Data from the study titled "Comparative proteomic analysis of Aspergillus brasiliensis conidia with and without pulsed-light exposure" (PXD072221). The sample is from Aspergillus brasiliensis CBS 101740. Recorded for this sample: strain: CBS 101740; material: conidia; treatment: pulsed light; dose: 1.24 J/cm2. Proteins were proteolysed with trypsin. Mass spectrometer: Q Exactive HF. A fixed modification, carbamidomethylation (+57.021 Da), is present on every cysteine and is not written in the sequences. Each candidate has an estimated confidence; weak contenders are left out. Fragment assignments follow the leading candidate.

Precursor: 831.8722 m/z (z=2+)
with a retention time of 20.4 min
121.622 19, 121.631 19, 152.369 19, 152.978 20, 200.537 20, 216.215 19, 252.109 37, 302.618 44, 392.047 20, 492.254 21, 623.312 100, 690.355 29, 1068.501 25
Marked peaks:
623.312 y5+
1068.501 y10+
252.109 b2+
Best hit: HNEDVGTATDPSTYR (uncertain)
Observed mass: 1661.730 Da